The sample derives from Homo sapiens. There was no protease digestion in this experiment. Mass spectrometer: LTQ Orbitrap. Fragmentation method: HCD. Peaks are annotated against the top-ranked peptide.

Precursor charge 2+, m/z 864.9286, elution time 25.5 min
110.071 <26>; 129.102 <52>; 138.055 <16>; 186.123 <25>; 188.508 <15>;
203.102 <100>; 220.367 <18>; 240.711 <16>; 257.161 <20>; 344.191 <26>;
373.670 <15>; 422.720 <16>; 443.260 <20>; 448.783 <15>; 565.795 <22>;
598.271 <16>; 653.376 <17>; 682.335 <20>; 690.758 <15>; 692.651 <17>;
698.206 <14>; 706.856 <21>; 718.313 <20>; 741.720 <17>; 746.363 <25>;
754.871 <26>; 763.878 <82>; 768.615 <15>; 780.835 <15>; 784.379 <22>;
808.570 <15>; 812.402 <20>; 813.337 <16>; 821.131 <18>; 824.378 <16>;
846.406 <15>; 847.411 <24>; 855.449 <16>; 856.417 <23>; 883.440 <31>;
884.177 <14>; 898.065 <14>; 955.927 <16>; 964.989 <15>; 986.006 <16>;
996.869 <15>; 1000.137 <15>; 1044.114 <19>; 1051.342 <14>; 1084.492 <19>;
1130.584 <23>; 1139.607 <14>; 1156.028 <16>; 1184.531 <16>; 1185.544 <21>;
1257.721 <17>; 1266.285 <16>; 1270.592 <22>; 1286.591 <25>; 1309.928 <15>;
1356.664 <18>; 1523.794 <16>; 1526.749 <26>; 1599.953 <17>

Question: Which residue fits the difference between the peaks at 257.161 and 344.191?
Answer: gap=87.030; residue=serine (S); residue mass=87.032

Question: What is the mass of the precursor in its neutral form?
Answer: 1727.843 Da, from (m/z − 1.00728) × 2.

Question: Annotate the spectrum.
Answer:
y2 +PS	203.102
y6	718.313
y7 +K	846.406
y10 +CHV	1185.544
y11 +T	1286.591
b3 +AGK	257.161
b4 +S	344.191
b5 +V	443.260
b8 +TCH	784.379
b9 +V	883.440
b13²⁺	706.856
b14 +N	1526.749
b14²⁺	763.878
b15²⁺ +P	812.402
b11-H2O	1130.584
b11-H2O²⁺	565.795
b14-H2O²⁺	754.871
a9	855.449
precursor-NH3²⁺	856.417
GK internal	186.123
H immonium	110.071

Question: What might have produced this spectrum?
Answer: {"AGKSVTCHVKHYTNPS": "secure"}

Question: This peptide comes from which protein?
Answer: Immunoglobulin heavy constant alpha 1 (IGHA1, P01876), residues 79 to 94.

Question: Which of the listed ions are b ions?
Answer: b3, b4, b5, b8, b9, b13, b14 and b15.